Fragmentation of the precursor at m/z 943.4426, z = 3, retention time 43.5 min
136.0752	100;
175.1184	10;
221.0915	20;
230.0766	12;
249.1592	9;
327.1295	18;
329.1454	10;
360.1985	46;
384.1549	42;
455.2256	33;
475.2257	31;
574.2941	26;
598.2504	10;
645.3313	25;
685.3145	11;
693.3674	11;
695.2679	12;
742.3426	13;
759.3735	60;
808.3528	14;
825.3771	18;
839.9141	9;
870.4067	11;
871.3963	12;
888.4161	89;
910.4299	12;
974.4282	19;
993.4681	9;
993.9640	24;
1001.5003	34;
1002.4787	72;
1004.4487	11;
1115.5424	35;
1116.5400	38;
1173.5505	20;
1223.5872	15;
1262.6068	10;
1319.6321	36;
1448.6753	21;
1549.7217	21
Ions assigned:
mz,ion
175.1184,y1 +R
360.1985,y3 +AN
475.2257,y4 +D
574.2941,y5 +V
645.3313,y6 +A
759.3735,y7 +N
888.4161,y8 +E
1001.5003,y9 +I
1115.5424,y10 +N
1262.6068,y11 +F
1319.6321,y12 +G
1448.6753,y13 +E
1549.7217,y14 +T
1002.4787,y18^2+
1173.5505,y21^2+ +DNL
221.0915,b2 +YG
384.1549,b3 +Y
598.2504,b5 +VD
825.3771,b7 +NL
742.3426,y7-17
870.4067,y8-18
871.3963,y8-17
993.4681,y18-18^2+
993.9640,y18-17^2+
695.2679,b6-17
808.3528,b7-17
230.0766,internal-DN
327.1295,internal-PND
329.1454,internal-VDN
455.2256,internal-PNDK
685.3145,internal-PNDKTE
136.0752,immonium Y
1116.5400,y10 13C
Putative IDs: {"YGYVDNLPNDKTEGFNIENAVDANR": "confident, 99%"}
Modifications: none | Formula: C122H182N34O44 | Monoisotopic mass: 2827.3049 Da | Precursor error: +0.4 ppm | Intensity explained: 92% | Precursor neutral mass: 2827.306 Da | Order not shown by the fragments: Y1-G2, N6-L7, P8-K11, A23-N24

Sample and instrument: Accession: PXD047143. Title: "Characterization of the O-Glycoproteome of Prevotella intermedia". The sample was obtained from Prevotella intermedia ATCC 25611 = DSM 20706. The sample: strain: ATCC 25611. Digestion: trypsin. Mass spectrometer: Orbitrap Fusion Lumos.